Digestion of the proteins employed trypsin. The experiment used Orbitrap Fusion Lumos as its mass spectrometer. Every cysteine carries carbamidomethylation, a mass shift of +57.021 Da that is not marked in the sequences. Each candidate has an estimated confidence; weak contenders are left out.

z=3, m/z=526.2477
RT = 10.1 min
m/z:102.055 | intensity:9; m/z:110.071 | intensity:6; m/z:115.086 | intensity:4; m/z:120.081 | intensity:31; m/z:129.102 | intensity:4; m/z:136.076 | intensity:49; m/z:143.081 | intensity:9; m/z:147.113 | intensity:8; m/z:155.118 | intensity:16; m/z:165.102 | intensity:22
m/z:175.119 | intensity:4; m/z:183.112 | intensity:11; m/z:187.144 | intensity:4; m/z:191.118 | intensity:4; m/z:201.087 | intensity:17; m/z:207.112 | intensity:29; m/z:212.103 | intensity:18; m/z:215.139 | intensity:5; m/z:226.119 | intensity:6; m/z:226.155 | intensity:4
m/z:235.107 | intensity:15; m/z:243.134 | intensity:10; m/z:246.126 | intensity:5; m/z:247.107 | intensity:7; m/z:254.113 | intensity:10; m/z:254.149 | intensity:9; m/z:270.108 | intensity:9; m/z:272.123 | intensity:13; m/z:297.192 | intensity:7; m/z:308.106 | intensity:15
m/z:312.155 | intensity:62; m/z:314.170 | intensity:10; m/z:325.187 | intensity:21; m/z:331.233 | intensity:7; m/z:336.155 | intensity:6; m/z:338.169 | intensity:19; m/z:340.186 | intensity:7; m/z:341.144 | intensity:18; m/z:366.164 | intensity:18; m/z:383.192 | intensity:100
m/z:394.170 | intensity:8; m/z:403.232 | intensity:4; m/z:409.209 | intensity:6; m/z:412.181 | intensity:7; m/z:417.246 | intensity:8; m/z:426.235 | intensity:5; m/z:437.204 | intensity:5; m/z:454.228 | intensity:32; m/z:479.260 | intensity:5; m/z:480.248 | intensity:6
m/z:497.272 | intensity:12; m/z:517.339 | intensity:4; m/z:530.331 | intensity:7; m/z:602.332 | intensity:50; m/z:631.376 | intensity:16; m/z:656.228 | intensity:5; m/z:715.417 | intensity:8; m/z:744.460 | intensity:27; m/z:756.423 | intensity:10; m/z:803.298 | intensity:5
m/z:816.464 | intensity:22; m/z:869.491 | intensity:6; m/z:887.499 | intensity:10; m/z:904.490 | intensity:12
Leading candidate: EYDEHFPEIIER (90%)
Calculated mass: 1575.7205 Da
Precursor error: +0.5 ppm
Intensity explained: 15%
Bonds covered: 4 of 11
Precursor neutral mass: 1575.721 Da
Stretches of unproven order: E1-F6, P7-E8, I10-E11
Identified fragments:
a1 102.055
H immonium 110.071
F immonium 120.081
Y immonium 136.076
y1 175.119
y3 417.246
y4 530.331
b5-H2O 656.228
y6 756.423
b6-H2O 803.298
Probably mixed in: FCINSVALK/2 at m/z 526.28, with y1 147.113, b2 308.106, y3 331.233, y6 631.376, y7 744.460, y8 904.490